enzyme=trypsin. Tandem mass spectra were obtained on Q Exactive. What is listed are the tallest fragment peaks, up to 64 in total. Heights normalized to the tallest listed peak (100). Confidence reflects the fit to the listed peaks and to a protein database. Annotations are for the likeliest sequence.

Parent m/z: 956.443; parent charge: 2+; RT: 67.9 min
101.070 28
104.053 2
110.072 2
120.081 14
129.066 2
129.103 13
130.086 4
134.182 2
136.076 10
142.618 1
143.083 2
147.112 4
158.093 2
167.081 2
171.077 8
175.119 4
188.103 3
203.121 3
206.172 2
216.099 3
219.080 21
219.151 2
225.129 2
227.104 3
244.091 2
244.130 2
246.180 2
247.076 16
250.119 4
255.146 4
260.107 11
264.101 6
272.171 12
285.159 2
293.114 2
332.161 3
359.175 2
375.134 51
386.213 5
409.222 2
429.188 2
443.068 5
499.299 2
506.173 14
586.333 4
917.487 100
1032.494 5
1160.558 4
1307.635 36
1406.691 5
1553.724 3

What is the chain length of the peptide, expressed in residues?
16 residues.

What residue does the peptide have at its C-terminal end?
R, arginine.

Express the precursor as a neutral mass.
In daltons, 1910.871, from (m/z − 1.00728) × 2.

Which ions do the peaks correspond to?
175.12	y1
272.17	y2
386.21	y3
499.30	y4
586.33	y5
917.49	y8
1032.49	y9
1160.56	y10
1307.64	y11
1406.69	y12
247.08	b2
375.13	b3
506.17	b4
158.09	y1-NH3
255.15	y2-NH3
219.08	a2
216.10	internal QD-CO
244.09	internal QD
260.11	internal MQ
332.16	internal PYA
359.18	internal QMV
101.07	immonium Q
104.05	immonium M
120.08	immonium F
136.08	immonium Y

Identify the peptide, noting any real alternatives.
- DMQMVFQDPYASLNPR, probability 99%

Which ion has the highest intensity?
The ion at m/z 917.487 is y8, corresponding to the last 8 residues (PYASLNPR), charge 1+.